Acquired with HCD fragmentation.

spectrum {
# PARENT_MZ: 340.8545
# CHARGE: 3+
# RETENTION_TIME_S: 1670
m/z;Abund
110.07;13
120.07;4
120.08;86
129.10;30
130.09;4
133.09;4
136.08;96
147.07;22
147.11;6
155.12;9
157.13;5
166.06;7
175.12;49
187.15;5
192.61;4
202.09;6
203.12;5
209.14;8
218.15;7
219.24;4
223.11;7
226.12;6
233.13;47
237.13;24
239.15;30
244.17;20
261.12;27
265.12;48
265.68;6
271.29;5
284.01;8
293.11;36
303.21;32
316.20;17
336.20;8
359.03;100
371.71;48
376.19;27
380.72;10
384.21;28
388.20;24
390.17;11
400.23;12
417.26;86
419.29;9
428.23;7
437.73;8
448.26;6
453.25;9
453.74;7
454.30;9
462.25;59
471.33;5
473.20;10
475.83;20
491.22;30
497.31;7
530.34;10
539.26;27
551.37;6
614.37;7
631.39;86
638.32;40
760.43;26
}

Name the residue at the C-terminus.
Arginine, written R.

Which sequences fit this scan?
PYETLNKR - 99%

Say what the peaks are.
immonium Y = 136.08, y5 = 631.39, y3 = 417.26, y7++ = 462.25, y1 = 175.12, int YE-CO = 265.12, y6-H2O++ = 371.71, a2 = 233.13, int YE = 293.11, y2 = 303.21, b4 = 491.22, b2 = 261.12, y6 = 760.43, y5++ = 316.20, y3-NH3 = 400.23, b3 = 390.17, y6++ = 380.72, y4 = 530.34, b4-H2O = 473.20, y7-H2O++ = 453.25, y7-NH3++ = 453.74, y5-NH3 = 614.37, y4++ = 265.68

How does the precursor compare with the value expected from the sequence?
Using the theoretical m/z of 340.8539, one obtains an error of +1.6 ppm.

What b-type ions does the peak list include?
b2, b3 and b4.

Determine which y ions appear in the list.
y1, y2, y3, y4, y5, y6 and y7.

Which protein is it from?
E3 ubiquitin-protein transferase MAEA (MAEA, Q7L5Y9), residues 25 to 32.